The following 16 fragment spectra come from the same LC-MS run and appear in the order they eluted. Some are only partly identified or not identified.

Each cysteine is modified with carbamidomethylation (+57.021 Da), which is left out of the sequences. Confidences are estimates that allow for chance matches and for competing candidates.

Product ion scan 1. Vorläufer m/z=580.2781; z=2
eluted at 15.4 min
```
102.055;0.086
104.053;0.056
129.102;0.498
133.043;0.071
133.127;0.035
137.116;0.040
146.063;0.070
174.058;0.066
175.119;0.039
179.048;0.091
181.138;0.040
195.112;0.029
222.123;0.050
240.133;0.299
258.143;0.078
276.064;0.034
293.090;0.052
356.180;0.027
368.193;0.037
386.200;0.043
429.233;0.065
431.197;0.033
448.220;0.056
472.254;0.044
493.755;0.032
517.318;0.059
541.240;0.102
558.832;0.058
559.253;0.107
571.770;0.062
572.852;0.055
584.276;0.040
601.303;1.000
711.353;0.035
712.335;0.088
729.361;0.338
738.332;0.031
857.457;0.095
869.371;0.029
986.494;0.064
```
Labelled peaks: 175.119 is y1+ +R | 601.303 is y5+ | 729.361 is y6+ +Q | 857.457 is y7+ +K | 429.233 is y7++ | 986.494 is y8+ +E | 493.755 is y8++ | 174.058 is b1+ +[Acetyl]-M | 431.197 is b3+ +EK | 559.253 is b4+ +Q | 584.276 is y5-NH3+ | 711.353 is y6-H2O+ | 712.335 is y6-NH3+ | 356.180 is y6-H2O++ | 541.240 is b4-H2O+ | 146.063 is a1+ | 571.770 is precursor-NH3++ | 240.133 is EK-H2O internal | 258.143 is EK internal | 368.193 is EKQ-H2O internal | 386.200 is EKQ internal | 102.055 is imm. E | 104.053 is imm. M
Matches:
1) [Acetyl]-MEKQPQNSR (99%)

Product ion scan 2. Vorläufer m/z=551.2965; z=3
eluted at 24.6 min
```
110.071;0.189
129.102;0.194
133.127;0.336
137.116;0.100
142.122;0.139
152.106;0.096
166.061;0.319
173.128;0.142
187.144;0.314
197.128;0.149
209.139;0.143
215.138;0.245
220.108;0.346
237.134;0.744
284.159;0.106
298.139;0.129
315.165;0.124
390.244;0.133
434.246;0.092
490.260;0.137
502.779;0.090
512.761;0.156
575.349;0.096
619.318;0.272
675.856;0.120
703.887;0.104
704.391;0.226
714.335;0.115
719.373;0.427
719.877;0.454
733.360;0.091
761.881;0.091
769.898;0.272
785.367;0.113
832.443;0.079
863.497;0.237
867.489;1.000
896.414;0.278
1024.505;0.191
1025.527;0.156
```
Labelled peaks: 390.244 is y3+ +KSR | 619.318 is y5+ +ND | 733.360 is y6+ +N | 896.414 is y7+ +Y | 1024.505 is y8+ +K | 512.761 is y8++ | 675.856 is y11++ +LNV | 719.373 is y12++ +S | 769.898 is y13++ +T | 215.138 is b2+ +LT | 197.128 is b2-H2O+ | 284.159 is b3-H2O+ | 187.144 is a2+ | 315.165 is SLN internal | 719.877 is y12++ isotope
Matches:
1) LTSLNVKYNNDKSR (99%)

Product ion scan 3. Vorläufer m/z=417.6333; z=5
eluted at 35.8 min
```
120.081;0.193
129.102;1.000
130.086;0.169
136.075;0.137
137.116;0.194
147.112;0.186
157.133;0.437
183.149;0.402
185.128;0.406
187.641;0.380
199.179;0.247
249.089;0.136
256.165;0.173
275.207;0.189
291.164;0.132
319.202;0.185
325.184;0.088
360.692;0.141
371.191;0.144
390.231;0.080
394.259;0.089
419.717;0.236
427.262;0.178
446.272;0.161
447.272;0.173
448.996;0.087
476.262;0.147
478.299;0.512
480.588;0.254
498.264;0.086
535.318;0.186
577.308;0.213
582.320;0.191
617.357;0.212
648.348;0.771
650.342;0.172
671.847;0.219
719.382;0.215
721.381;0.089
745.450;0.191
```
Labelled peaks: 147.112 is y1+ +K | 275.207 is y2+ +K | 187.641 is y3++ +V | 617.357 is y5+ +QD | 745.450 is y6+ +K | 478.299 is y8++ +PI | 319.202 is y8+++ | 535.318 is y9++ +N | 427.262 is y11+++ +PL | 129.102 is y1-H2O+ | 130.086 is y1-NH3+ | 249.089 is a2+ | 325.184 is PLN internal | 582.320 is PIKQD internal
Matches:
1) M[Oxidation]EIATKDPLNPIKQDVKK (90%)

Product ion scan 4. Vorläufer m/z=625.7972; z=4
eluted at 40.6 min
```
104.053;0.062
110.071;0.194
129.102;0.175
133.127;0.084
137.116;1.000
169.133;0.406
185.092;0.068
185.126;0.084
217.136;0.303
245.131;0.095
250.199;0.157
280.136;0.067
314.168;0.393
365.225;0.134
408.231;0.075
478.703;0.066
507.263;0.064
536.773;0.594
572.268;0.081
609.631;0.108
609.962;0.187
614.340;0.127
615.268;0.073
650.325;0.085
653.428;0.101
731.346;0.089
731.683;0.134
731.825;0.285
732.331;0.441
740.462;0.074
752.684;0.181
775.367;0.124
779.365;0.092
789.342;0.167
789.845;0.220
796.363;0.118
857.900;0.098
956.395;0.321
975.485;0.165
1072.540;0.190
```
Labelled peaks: 650.325 is y6+ | 779.365 is y7+ +E | 975.485 is y9+ +PV | 1072.540 is y10+ +P | 536.773 is y10++ | 752.684 is y20+++ | 796.363 is y21+++ +M | 245.131 is b2+ +LM | 217.136 is a2+ | 104.053 is imm. M | 110.071 is imm. H
Matches:
1) LMENM[Oxidation]RNDIASHPPVEGSYAPR (85%)

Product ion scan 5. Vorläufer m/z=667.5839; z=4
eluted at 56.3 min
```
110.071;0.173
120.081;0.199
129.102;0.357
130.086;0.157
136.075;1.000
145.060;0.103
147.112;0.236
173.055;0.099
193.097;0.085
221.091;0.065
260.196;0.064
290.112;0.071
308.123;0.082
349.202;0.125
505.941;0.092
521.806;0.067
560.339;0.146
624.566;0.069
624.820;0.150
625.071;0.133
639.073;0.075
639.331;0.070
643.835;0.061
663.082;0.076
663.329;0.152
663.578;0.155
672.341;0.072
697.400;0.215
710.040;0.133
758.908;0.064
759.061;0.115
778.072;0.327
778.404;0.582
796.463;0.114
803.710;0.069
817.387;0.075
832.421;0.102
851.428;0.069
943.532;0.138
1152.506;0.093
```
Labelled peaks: 147.112 is y1+ +K | 260.196 is y2+ +I | 560.339 is y5+ +QTA | 697.400 is y6+ +H | 349.202 is y6++ | 796.463 is y7+ +V | 943.532 is y8+ +F | 521.806 is y9++ +V | 643.835 is y11++ +ED | 505.941 is y13+++ +TK | 672.341 is y17+++ | 710.040 is y18+++ +I | 759.061 is y19+++ +F | 778.072 is y20+++ +G | 832.421 is y21+++ +Y | 624.566 is y21++++ | 851.428 is y22+++ +G | 173.055 is b2+ +N[Deamidated]G | 1152.506 is b10+ | 129.102 is y1-H2O+ | 130.086 is y1-NH3+ | 145.060 is a2+ | 308.123 is a3+ | 663.082 is precursor-H2O++++ | 663.329 is precursor-NH3++++ | 193.097 is GY-CO internal | 221.091 is GY internal | 110.071 is imm. H | 120.081 is imm. F | 136.075 is imm. Y | 624.820 is y21++++ isotope | 625.071 is y21++++ 2nd isotope | 663.578 is precursor-NH3++++ isotope | 778.404 is y20+++ isotope
Matches:
1) N[Deamidated]GYGFINRNDTKEDVFVHQTAIK (95%)

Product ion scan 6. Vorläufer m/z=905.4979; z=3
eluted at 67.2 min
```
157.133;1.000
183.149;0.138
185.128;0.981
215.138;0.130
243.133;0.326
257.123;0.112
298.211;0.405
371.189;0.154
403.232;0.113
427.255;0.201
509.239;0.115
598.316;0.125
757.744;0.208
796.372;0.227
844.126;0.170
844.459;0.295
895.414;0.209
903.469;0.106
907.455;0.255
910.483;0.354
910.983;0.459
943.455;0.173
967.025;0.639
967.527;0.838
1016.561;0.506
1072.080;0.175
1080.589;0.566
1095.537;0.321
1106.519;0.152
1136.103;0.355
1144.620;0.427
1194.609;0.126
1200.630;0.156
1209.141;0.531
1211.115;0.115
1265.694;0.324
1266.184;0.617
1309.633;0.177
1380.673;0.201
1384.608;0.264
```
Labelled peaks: 903.469 is y8+ | 910.483 is y16++ | 967.025 is y17++ +L | 1016.561 is y18++ +V | 1080.589 is y19++ +Q | 1144.620 is y20++ +Q | 1209.141 is y21++ +E | 1265.694 is y22++ +L | 844.126 is y22+++ | 185.128 is b2+ +AI | 298.211 is b3+ +L | 427.255 is b4+ +E | 1072.080 is y19-NH3++ | 1136.103 is y20-NH3++ | 1200.630 is y21-NH3++ | 157.133 is a2+ | 215.138 is LT internal | 243.133 is LE internal | 257.123 is QQ internal | 371.189 is LEQ internal | 844.459 is y22+++ isotope | 910.983 is y16++ isotope | 967.527 is y17++ isotope
Matches:
1) AILEQQVLSEELTTKKEQVSEAIK (90%)

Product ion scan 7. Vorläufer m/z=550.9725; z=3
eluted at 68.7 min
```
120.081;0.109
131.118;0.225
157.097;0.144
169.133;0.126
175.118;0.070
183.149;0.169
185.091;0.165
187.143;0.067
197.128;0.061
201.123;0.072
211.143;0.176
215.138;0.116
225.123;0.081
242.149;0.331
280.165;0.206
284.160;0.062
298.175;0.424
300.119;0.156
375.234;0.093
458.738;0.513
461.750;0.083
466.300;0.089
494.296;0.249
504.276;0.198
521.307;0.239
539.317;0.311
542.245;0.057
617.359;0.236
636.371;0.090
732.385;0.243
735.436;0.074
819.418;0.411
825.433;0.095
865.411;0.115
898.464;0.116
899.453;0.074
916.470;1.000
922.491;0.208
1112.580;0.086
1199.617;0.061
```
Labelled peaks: 175.118 is y1+ +R | 375.234 is y3+ +IS | 504.276 is y4+ +E | 617.359 is y5+ +I | 732.385 is y6+ +D | 819.418 is y7+ +S | 916.470 is y8+ +P | 458.738 is y8++ | 1112.580 is y10+ +PV | 1199.617 is y11+ +S | 242.149 is b2+ +LQ | 539.317 is b5+ +PLS | 636.371 is b6+ +P | 735.436 is b7+ +V | 898.464 is y8-H2O+ | 225.123 is b2-NH3+ | 521.307 is b5-H2O+ | 157.097 is SP-CO internal | 169.133 is PV-CO internal | 183.149 is PL-CO internal | 185.091 is SP internal | 197.128 is PV internal | 201.123 is LS internal | 211.143 is PL internal | 280.165 is PLS-H2O internal | 284.160 is SPV internal | 298.175 is PLS internal | 300.119 is PSD internal | 494.296 is PLSPV internal | 542.245 is PSDIE internal
Matches:
1) LQPLSPVPSDIEISR (99%)

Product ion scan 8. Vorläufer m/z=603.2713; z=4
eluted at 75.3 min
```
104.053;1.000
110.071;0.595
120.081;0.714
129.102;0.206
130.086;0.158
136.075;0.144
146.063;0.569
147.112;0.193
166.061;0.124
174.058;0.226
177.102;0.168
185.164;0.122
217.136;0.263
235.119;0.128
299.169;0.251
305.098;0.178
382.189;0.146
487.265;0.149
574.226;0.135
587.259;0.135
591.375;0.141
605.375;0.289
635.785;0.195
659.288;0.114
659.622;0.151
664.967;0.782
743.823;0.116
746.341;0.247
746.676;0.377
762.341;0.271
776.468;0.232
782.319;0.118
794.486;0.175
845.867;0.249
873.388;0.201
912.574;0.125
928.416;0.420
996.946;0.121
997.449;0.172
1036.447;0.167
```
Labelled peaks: 147.112 is y1+ +K | 487.265 is y4+ +GPW | 762.341 is y12++ | 928.416 is y15++ +GFQ | 996.946 is y16++ +H | 664.967 is y16+++ | 746.341 is y18+++ +MI | 174.058 is b1+ +[Acetyl]-M | 305.098 is b2+ +M | 129.102 is y1-H2O+ | 130.086 is y1-NH3+ | 146.063 is a1+ | 382.189 is MIH internal | 104.053 is imm. M | 110.071 is imm. H | 120.081 is imm. F | 746.676 is y18+++ isotope | 997.449 is y16++ isotope
Matches:
1) [Acetyl]-MMIHGFQSSHRDFCFGPWK (90%)

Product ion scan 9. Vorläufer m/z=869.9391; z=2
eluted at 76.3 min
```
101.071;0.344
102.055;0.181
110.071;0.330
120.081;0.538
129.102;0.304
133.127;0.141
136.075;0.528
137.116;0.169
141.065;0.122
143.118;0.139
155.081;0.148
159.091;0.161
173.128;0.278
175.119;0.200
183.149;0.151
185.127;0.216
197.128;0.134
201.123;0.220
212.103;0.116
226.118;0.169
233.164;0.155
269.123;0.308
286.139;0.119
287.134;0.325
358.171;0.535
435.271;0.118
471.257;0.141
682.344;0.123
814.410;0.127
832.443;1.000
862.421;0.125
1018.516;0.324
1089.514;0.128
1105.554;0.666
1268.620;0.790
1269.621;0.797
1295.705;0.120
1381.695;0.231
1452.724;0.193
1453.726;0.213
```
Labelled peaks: 175.119 is y1+ +R | 435.271 is y3+ +FL | 832.443 is y6+ +PYH | 1018.516 is y7+ +W | 1105.554 is y8+ +S | 1268.620 is y9+ +Y | 1381.695 is y10+ +L | 1452.724 is y11+ +A | 287.134 is b3+ +GTQ | 358.171 is b4+ +A | 471.257 is b5+ +L | 682.344 is y10-H2O++ | 141.065 is b2-H2O+ | 269.123 is b3-H2O+ | 185.127 is AL internal | 101.071 is imm. Q | 110.071 is imm. H | 120.081 is imm. F | 136.075 is imm. Y | 159.091 is imm. W | 1269.621 is y9+ isotope | 1453.726 is y11+ isotope
Matches:
1) GTQALYSWPYHFLR (99%)

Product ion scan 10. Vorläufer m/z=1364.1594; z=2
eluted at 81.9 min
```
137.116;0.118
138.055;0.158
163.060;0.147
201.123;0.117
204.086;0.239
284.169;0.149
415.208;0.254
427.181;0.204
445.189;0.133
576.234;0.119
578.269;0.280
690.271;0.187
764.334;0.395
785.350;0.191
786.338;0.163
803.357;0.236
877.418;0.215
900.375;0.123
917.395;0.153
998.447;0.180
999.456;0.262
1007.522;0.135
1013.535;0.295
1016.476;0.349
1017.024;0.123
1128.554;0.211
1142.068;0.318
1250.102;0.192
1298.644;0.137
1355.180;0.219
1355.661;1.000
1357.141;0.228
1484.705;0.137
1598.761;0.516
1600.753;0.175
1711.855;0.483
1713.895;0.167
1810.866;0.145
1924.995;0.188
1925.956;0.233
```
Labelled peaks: 1298.644 is y11+ | 1355.661 is y12+ +G | 1484.705 is y13+ +E | 1598.761 is y14+ +N | 1810.866 is y16+ +VI | 1142.068 is y20++ | 1250.102 is y22++ +TD | 445.189 is b4+ | 576.234 is b5+ +M | 690.271 is b6+ +N | 803.357 is b7+ +L | 917.395 is b8+ +N | 1016.476 is b9+ +V | 427.181 is b4-H2O+ | 785.350 is b7-H2O+ | 786.338 is b7-NH3+ | 900.375 is b8-NH3+ | 998.447 is b9-H2O+ | 999.456 is b9-NH3+ | 201.123 is a2+
Matches:
1) EVTDMNLNVINEGGIDKLGEYM[Oxidation]EK (90%)

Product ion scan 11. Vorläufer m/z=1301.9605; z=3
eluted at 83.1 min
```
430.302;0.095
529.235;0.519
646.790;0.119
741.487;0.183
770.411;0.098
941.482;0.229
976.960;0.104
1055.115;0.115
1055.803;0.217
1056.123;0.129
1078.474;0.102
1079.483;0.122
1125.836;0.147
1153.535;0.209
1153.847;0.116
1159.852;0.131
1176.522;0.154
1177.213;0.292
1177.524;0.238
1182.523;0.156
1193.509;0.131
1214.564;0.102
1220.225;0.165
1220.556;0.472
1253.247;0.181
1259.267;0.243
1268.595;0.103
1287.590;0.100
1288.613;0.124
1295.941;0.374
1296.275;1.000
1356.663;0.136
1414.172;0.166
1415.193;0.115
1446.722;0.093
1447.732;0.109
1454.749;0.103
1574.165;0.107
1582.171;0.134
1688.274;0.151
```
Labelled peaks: 430.302 is y4+ | 741.487 is y7+ +PLT | 941.482 is y16++ | 529.235 is b4+ | 1078.474 is b9+ | 1193.509 is b10+ +D | 646.790 is b11++ +V | 1582.171 is b26++ | 1295.941 is precursor-H2O+++ | 1296.275 is precursor-NH3+++ | 1079.483 is b9+ isotope
Matches:
1) EQRDPTVHDDVLELEMDELNRHECMAPLTALVK (60%)

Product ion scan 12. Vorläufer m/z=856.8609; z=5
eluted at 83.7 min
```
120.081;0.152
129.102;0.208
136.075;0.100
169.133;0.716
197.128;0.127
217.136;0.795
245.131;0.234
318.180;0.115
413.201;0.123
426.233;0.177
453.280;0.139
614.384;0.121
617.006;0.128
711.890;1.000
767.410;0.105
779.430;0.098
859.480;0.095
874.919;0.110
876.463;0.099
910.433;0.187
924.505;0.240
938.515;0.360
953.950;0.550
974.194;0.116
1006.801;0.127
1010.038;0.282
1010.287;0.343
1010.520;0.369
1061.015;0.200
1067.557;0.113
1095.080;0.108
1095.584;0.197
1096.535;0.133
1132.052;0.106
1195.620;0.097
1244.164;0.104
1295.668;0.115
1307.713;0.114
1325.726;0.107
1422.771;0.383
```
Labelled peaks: 614.384 is y5+ | 1325.726 is y11+ | 1422.771 is y12+ +P | 711.890 is y12++ | 924.505 is y16++ | 245.131 is b2+ +IM | 129.102 is y1-H2O+ | 1307.713 is y11-H2O+ | 767.410 is y13-NH3++ | 217.136 is a2+ | 426.233 is PSLQ internal | 453.280 is PVKQ internal | 120.081 is imm. F | 136.075 is imm. Y
Matches:
1) IMPVKQPYYLQTQDPIKLFEPSLQPPVMQQQPLEKK (60%)

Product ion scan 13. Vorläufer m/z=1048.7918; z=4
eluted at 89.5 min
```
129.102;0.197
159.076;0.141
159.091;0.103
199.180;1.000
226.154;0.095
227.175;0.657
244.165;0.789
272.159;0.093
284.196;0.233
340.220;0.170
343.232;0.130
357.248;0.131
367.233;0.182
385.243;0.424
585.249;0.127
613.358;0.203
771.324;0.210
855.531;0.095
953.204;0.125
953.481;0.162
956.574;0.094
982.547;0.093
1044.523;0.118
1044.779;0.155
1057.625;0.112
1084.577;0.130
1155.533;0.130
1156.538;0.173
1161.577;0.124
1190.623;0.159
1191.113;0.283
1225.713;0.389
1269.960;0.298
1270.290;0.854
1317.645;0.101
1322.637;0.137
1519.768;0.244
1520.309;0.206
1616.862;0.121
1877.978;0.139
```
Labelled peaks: 244.165 is y2+ +PK | 343.232 is y3+ +V | 855.531 is y8+ | 956.574 is y9+ +T | 1057.625 is y10+ +T | 1225.713 is y12+ +PA | 613.358 is y12++ | 1616.862 is y15+ +PMY | 1084.577 is y19++ | 1190.623 is y21++ +PD | 1269.960 is y33+++ | 227.175 is b2+ +LL | 284.196 is b3+ +G | 385.243 is b4+ +T | 129.102 is y1-H2O+ | 226.154 is y2-H2O+ | 367.233 is b4-H2O+ | 199.180 is a2+ | 357.248 is a4+ | 1044.523 is precursor-NH3++++ | 159.076 is GT internal | 272.159 is LGT internal | 585.249 is PTEEQ internal | 771.324 is PTEEQW internal | 159.091 is imm. W | 1044.779 is precursor-NH3++++ isotope | 1270.290 is y33+++ isotope
Matches:
1) LLGTPTEEQWPSMTKLPDYKPYPMYPATTSLVNVVPK (90%)

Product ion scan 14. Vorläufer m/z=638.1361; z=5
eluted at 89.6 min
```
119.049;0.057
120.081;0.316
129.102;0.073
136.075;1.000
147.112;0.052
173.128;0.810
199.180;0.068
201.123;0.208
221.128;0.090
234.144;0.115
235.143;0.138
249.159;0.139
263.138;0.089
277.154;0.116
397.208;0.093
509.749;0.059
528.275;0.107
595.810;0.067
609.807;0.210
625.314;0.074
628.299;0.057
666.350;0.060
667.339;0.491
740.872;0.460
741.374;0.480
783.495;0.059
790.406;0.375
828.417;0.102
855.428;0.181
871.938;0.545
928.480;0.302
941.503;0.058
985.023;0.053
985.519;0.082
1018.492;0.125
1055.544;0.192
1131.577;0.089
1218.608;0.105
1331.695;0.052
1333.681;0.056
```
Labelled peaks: 147.112 is y1+ +K | 234.144 is y2+ +S | 397.208 is y3+ +Y | 625.314 is y5+ +EV | 1333.681 is y11+ | 667.339 is y11++ | 740.872 is y12++ +F | 790.406 is y13++ +V | 871.938 is y14++ +Y | 928.480 is y15++ +I | 985.023 is y16++ +L | 201.123 is b2+ +SL | 828.417 is b8+ | 941.503 is b9+ +L | 1055.544 is b10+ +N | 528.275 is b10++ | 1218.608 is b11+ +Y | 609.807 is b11++ | 1331.695 is b12+ +L | 666.350 is b12++ | 129.102 is y1-H2O+ | 263.138 is b5-H2O++ | 173.128 is a2+ | 249.159 is YL-CO internal | 277.154 is YL internal | 120.081 is imm. F | 136.075 is imm. Y | 741.374 is y12++ isotope | 985.519 is y16++ isotope
Matches:
1) SLADRLGDLNYLIYVFPDRPKDEVYSK (99%)

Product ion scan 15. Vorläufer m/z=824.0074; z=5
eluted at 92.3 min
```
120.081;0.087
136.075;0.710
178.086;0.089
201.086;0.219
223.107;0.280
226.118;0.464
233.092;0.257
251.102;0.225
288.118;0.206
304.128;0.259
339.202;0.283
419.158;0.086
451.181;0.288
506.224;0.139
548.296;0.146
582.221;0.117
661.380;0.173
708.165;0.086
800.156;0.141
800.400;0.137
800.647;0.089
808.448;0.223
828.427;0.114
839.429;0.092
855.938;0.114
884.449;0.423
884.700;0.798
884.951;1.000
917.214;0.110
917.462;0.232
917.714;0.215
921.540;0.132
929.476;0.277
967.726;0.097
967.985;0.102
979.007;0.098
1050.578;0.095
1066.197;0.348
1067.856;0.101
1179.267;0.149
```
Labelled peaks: 548.296 is y4+ | 661.380 is y5+ +L | 808.448 is y6+ +F | 1050.578 is y8+ +EL | 855.938 is y15++ | 929.476 is y16++ +F | 979.007 is y17++ +V | 1066.197 is y28+++ | 251.102 is b2+ +YS | 451.181 is b4+ +AE | 582.221 is b5+ +M | 233.092 is b2-H2O+ | 304.128 is b3-H2O+ | 223.107 is a2+ | 201.086 is AE internal | 226.118 is PQ internal | 288.118 is SAE internal | 339.202 is PQL internal | 419.158 is SAEM internal | 120.081 is imm. F | 136.075 is imm. Y
Matches:
1) YSAEMPQLPQDLKGETFSHVFGTNTSSLELFLMNRK (90%)

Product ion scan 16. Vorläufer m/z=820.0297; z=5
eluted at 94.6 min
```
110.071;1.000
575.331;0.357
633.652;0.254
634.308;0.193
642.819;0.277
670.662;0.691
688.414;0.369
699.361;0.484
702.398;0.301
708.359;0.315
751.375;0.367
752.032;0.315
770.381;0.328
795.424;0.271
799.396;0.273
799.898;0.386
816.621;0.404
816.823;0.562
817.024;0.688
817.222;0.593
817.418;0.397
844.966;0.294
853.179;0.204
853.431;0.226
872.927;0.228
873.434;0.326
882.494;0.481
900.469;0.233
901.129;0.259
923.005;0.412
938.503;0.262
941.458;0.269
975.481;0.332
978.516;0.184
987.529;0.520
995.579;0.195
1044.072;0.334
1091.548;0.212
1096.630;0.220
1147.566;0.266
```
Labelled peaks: 575.331 is y5+ | 688.414 is y6+ +L | 882.494 is y8+ +GH | 995.579 is y9+ +L | 1096.630 is y10+ +T | 702.398 is y13++ +HGL | 795.424 is y15++ +AD | 844.966 is y16++ +V | 923.005 is y18++ +GV | 987.529 is y19++ +E | 1044.072 is y20++ +I | 900.469 is y25+++ | 975.481 is b8+ | 1147.566 is b10+ +AT | 642.819 is b11++ +H | 699.361 is b12++ +L | 799.396 is b14++ +AE | 872.927 is b15++ +F | 941.458 is b16++ +H | 670.662 is b17+++ +Q | 708.359 is b18+++ +I | 751.375 is b19+++ +E | 770.381 is b20+++ +G | 978.516 is y19-H2O++ | 634.308 is b11-NH3++ | 816.621 is precursor-NH3^5 | 110.071 is imm. H | 799.898 is b14++ isotope | 816.823 is precursor-NH3^5 isotope | 817.024 is precursor-NH3^5 2nd isotope | 817.222 is precursor-NH3^5 3rd isotope | 873.434 is b15++ isotope
Matches:
1) VFRNETLDATHLAEFHQIEGVVADHGLTLGHLMGVLR (99%)

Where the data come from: The biological material was derived from Homo sapiens. Experimental condition: extract: whole proteome; method: triplex SILAC (light/medium/heavy), basic reversed-phase fractionation, Q Exactive; silac mix: light lenalidomide 1 uM, medium lenalidomide 10 uM, heavy DMSO; fraction: 06. Digestion was done with trypsin. The method of fragmentation was HCD.